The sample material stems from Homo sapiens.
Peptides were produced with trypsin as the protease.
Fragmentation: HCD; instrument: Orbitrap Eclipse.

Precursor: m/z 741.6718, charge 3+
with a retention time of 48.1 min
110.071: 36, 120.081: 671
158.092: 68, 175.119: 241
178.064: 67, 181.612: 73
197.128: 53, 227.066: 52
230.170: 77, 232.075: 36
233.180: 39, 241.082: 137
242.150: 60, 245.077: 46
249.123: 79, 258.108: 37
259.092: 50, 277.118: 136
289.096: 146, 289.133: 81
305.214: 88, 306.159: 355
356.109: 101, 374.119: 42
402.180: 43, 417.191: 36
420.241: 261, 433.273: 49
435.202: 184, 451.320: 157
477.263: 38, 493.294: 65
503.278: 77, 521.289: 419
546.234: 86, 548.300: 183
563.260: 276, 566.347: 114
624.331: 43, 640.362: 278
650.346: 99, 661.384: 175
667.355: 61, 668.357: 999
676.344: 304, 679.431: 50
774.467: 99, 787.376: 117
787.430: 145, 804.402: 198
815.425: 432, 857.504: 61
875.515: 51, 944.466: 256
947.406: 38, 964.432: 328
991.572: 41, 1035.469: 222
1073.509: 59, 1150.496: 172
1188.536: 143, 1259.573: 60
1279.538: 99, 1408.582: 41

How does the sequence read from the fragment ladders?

At charge 3+, a precursor m/z of 741.6718 gives a neutral mass of 2221.994 Da.

Stepping through the y ions from the C-terminus, beginning from water plus a proton (19.018):
y1 175.119: +156.101 = R
y2 306.159: +131.040 = M
y3 435.202: +129.043 = E
y4 563.260: +128.058 = Q
y5 676.344: +113.084 = L/I
y6 804.402: +128.058 = Q
y7 964.432: +160.030 = C(+57.02)
y8 1035.469: +71.037 = A
y9 1150.496: +115.027 = D
y10 1279.538: +129.042 = E
y11 1408.582: +129.044 = E
The whole peptide (MH+) lies 814.42 above the last y ion, matching a gap (residues unknown)

b series | from N-terminus | start H+ (1.007):
b1 420.241: +419.234 = D with the terminal +304.21
b2 521.289: +101.048 = T
b3 668.357: +147.068 = F
b4 815.425: +147.068 = F
b5 944.466: +129.041 = E
b6 1073.509: +129.043 = E
b7 1188.536: +115.027 = D
b8 1259.573: +71.037 = A

This spectrum was matched to [+304.2071]-DTFFEEDAC[+57.0215]QLQEMR, which has a computed mass of 2221.994 Da. Caveat: nothing in these steps tells L from I.

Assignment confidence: near certain
Ion assignments:
imm. F: 120.081
y1-17: 158.092
y1: 175.119
ED-18 internal: 227.066
AC[+57.0215] internal: 232.075
EE-18 internal: 241.082
QL internal: 242.150
ED internal: 245.077
TF internal: 249.123
QE internal: 258.108
EE internal: 259.092
FE internal: 277.118
C[+57.0215]Q internal: 289.096
y2-17: 289.133
tag ion: 305.214
y2: 306.159
EED-18 internal: 356.109
EED internal: 374.119
C[+57.0215]QL internal: 402.180
y3-18: 417.191
b1: 420.241
y3: 435.202
a2: 493.294
b2-18: 503.278
b2: 521.289
y4-17: 546.234
y4: 563.260
a3: 640.362
b3-18: 650.346
b3: 668.357
y5: 676.344
y6-17: 787.376
a4: 787.430
y6: 804.402
b4: 815.425
b5: 944.466
y7-17: 947.406
y7: 964.432
y8: 1035.469
b6: 1073.509
y9: 1150.496
b7: 1188.536
b8: 1259.573
y10: 1279.538
y11: 1408.582
Probably co-isolated: [+304.2071]-QDIITLQDPTNLDK[+304.2071], charge 3, m/z 741.42; its peaks: y1 451.320, b2 548.300, y2 566.347, b3 661.384, y3 679.431, b4 774.467, b5 875.515, y6 991.572